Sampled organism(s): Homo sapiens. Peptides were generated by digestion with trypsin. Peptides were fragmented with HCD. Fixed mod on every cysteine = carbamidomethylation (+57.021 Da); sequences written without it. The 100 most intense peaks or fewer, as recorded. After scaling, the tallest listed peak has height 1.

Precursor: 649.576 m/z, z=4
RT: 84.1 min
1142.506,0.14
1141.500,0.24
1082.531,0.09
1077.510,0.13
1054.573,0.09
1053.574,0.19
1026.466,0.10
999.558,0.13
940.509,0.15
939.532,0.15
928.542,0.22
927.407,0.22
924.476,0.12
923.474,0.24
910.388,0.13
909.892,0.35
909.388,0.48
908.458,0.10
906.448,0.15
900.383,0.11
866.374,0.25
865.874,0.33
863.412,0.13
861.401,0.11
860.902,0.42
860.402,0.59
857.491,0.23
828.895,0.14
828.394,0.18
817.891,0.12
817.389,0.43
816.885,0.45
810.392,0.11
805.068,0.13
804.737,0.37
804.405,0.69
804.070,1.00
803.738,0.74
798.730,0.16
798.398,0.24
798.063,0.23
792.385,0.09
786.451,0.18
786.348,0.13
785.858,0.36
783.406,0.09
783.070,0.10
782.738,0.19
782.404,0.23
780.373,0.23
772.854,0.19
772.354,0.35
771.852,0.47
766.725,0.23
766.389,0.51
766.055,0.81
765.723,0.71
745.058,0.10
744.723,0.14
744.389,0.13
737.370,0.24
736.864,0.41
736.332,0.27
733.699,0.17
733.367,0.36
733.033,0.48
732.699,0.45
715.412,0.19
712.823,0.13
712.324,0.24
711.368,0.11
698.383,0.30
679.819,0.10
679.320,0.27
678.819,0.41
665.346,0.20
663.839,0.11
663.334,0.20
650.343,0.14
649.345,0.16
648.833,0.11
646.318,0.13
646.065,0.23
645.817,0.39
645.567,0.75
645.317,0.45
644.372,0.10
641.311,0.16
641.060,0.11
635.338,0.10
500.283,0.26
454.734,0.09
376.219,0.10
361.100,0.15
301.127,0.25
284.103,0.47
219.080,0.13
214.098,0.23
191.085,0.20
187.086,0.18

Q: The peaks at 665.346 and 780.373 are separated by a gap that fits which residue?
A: The residue mass of aspartate (D) is 115.027, which matches the gap of 115.027.

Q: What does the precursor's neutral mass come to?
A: Evaluating 4 × (m/z − 1.00728) gives 2594.275 Da.

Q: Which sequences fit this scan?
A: WNVSRPSLLADSKDVM[+15.9949]DSTTTQK
Estimated confidence: very strong

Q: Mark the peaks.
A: 804.07: y(22)+++ iso1, 766.06: y(21)+++ iso1, 645.57: precursor-NH3++++ iso1, 803.74: y(22)+++, 765.72: y(21)+++, 804.41: y(22)+++ iso2, 766.39: y(21)+++ iso2, 733.03: y(20)+++ iso1, 771.85: y(14)++, 284.10: b(2)-NH3+, 732.70: y(20)+++, 645.32: precursor-NH3++++, 678.82: y(12)++, 645.82: precursor-NH3++++ iso2, 804.74: y(22)+++ iso3, 733.37: y(20)+++ iso2, 772.35: y(14)++ iso1, 679.32: y(12)++ iso1, 736.33: y(13)++, 301.13: b(2)+, 1141.50: y(10)+, 923.47: b(8)-NH3+, 780.37: y(7)+, 646.07: precursor-NH3++++ iso3, 766.73: y(21)+++ iso3, 927.41: y(8)+, 665.35: y(6)+, 772.85: y(14)++ iso2, 828.39: y(15)++, 733.70: y(20)+++ iso3, 940.51: b(8)+, 828.90: y(15)++ iso1, 1142.51: y(10)+ iso1, 863.41: y(8)-CH4SO+, 1077.51: y(10)-CH4SO+, 924.48: b(8)-NH3+ iso1, 810.39: b(7)-NH3+, 376.22: y(3)+, 908.46: b(16)++, 679.82: y(12)++ iso2

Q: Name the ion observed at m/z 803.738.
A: Peak at m/z 803.738, assigned y(22)+++: the last 22 residues (NVSRPSLLADSKDVMDSTTTQK), charge 3+.